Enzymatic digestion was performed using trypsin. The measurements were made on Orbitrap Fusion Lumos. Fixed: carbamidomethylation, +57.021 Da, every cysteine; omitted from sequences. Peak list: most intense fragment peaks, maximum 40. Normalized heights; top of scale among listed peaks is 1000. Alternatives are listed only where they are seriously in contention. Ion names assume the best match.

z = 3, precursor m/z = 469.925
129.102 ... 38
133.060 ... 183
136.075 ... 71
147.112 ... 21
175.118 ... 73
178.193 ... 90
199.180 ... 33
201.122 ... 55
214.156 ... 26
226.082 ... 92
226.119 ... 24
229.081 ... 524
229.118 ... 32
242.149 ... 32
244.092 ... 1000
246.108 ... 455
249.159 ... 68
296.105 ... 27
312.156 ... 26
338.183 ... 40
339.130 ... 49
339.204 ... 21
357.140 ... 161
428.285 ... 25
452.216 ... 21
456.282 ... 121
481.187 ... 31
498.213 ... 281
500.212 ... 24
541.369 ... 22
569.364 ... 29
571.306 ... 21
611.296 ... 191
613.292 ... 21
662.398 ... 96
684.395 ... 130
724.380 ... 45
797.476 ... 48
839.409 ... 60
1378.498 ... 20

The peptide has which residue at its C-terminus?
Arginine, symbol R.

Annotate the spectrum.
136.075  Imm-Y
175.118  y1
226.119  b2-H2O
338.183  y2
428.285  a4
456.282  b4
481.187  y3-NH3
498.213  y3
541.369  a5
569.364  b5
611.296  y4
684.395  b6
724.380  y5
797.476  b7
839.409  y6

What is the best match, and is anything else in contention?
KDVIIDLLCYR
Match confidence: firm, 99%

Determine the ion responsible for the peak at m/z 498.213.
That's y3 at m/z 498.213, in other words the last 3 residues (CYR), charge 1+.

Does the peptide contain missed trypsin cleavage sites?
The number of missed sites is 1: after K1.

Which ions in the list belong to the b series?
b4, b5, b6 and b7.